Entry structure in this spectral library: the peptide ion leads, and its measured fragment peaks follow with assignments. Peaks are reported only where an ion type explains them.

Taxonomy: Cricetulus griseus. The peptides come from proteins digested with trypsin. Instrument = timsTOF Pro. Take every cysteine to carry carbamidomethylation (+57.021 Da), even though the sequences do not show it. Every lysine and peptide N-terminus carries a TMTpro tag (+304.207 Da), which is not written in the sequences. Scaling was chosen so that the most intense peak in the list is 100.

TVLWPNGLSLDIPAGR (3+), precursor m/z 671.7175
159.093 100 immonium W
215.117 4 y2-NH3
316.152 3 internal-SLD
400.232 11 y4
406.264 13 b1
487.318 3 b2-H2O
505.329 36 b2
513.314 30 y5
590.422 11 a3
618.413 79 b3
628.342 15 y6
741.424 13 y7
776.498 15 a4
804.487 22 b4
828.457 30 y8
941.549 4 y9
998.561 7 y10
1112.603 8 y11
1209.662 6 y12
P(correct): 0.99

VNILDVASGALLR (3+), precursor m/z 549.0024
242.148 3 internal-GAL
271.177 5 y2-NH3
305.215 21 intact tag
376.288 10 a1
404.284 26 b1
490.332 7 a2
518.325 100 b2
529.350 20 y5
603.412 32 a3
616.376 50 y6
631.410 50 b3
669.399 4 y7-H2O
687.415 47 y7
786.481 36 y8
859.520 24 b5
901.510 31 y9
P(correct): 0.99